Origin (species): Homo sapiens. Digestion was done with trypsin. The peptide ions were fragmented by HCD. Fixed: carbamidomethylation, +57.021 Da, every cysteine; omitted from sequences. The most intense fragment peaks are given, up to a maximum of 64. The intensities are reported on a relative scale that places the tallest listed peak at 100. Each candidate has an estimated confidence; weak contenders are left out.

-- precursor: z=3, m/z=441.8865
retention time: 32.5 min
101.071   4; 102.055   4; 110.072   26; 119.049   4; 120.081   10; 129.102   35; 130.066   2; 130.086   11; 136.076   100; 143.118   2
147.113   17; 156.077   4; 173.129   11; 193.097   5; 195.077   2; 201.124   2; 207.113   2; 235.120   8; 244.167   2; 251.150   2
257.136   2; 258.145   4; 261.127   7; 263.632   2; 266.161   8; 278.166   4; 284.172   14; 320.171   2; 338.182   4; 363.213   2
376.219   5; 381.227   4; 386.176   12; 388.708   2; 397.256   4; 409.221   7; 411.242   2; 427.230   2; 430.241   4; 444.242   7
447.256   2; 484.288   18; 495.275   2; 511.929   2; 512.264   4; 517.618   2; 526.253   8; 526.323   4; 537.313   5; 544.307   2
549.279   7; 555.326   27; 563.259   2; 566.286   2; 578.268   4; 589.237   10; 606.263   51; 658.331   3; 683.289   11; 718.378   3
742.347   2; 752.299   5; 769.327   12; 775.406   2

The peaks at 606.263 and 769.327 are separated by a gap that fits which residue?
The two peaks differ by 163.064; this matches tyrosine (Y), residue mass 163.063.

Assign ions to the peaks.
147.113 = y1, 284.172 = y2, 397.256 = y3, 484.288 = y4, 555.326 = y5, 278.166 = y5^2+, 775.406 = y7, 257.136 = b2, 386.176 = b3, 606.263 = b5, 769.327 = b6, 129.102 = y1-H2O, 130.086 = y1-NH3, 266.161 = y2-H2O, 537.313 = y5-H2O, 589.237 = b5-NH3, 752.299 = b6-NH3, 578.268 = a5, 173.129 = SL-CO internal, 201.124 = SL internal, 251.150 = LH internal, 320.171 = SLH-H2O internal, 338.182 = SLH internal, 409.221 = ASLH internal, 102.055 = immonium E, 110.072 = immonium H, 136.076 = immonium Y

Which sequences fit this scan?
[Carbamyl]-GREYGYASLHK
Certainty: high, 99%

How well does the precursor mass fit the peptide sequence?
The error is +0.7 ppm, given a calculated m/z of 441.8862.

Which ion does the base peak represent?
m/z 136.076: immonium Y, the immonium ion of tyrosine.